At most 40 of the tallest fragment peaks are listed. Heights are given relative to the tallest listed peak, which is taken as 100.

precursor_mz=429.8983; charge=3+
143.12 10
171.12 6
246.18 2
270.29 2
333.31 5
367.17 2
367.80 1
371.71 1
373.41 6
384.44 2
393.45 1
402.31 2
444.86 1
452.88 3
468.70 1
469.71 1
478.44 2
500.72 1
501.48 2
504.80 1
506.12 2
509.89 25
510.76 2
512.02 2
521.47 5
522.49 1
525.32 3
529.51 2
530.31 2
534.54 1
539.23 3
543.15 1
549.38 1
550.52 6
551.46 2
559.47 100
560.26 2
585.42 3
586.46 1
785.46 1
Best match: GIVNTAQRDWK (99%)
Calculated mass: 1286.6731 Da
Precursor error: -0.0 ppm
Matched intensity: 75%
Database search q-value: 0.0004
Protein match: Prostaglandin F2 receptor negative regulator (PTGFRN, F1MT41)
Protein positions: 753-763
Precursor neutral mass: 1286.673 Da
Order not fixed by the main ion series: G1-I2, A6-D9, W10-K11
Identified fragments: 143.12 is a2 | 171.12 is b2 | 333.31 is y2 | 373.41 is y9 3+ | 402.31 is y6 2+ | 452.88 is y7 2+ | 509.89 is y8 2+ | 550.52 is y9-H2O 2+ | 559.47 is y9 2+

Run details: Organism(s): Bos taurus. Recorded for this sample: material: follicular fluid extracellular vesicles; setting: small antral follicles 3-6 mm; extract: SDS-PAGE 10 bands, in-gel trypsin digest. The peptides come from proteins digested with trypsin. Note that the instrument was LTQ Orbitrap Velos. Fragment m/z values are accurate only to about 0.5.